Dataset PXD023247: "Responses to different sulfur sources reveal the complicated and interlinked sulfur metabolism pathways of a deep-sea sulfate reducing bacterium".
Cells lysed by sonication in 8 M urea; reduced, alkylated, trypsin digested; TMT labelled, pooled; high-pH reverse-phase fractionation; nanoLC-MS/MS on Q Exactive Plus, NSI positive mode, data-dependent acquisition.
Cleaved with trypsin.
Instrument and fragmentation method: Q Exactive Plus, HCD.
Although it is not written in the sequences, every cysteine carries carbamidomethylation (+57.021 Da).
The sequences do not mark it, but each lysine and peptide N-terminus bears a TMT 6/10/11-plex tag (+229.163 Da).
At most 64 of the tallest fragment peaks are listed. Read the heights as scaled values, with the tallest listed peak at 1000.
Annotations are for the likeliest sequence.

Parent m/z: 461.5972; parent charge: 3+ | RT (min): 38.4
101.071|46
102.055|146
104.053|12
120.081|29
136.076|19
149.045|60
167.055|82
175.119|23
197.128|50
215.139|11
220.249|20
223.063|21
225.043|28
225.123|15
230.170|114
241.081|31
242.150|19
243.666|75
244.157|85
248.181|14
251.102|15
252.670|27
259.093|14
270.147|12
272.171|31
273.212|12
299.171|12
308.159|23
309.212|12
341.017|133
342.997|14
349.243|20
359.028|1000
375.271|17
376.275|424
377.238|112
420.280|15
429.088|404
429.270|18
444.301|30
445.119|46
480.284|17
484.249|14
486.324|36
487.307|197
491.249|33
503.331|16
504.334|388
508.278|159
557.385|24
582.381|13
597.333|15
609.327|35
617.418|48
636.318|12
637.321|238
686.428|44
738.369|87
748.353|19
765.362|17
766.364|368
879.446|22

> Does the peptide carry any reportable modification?
Negative.

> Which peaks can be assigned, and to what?
immonium Q 101.071; immonium E 102.055; immonium M 104.053; immonium F 120.081; cleaved tag 230.170; internal EE-H2O 241.081; internal LQ 242.150; y2-NH3²⁺ 244.157; y2²⁺ 252.670; internal EE 259.093; y3²⁺ 309.212; a1 349.243; y1 376.275; b1 377.238; a2 480.284; y2-H2O 486.324; y2-NH3 487.307; y2 504.334; b2 508.278; a3 609.327; y3 617.418; b3 637.321; a4 738.369; b4-H2O 748.353; b4 766.364; b5 879.446

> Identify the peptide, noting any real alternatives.
FMEELQK
ID confidence: 99%

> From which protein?
Polyhydroxyalkanoate synthesis regulator phasin (DQK91_09500, A0A6P1ZJK4), residues 48 to 54.

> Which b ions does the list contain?
b1, b2, b3, b4 and b5.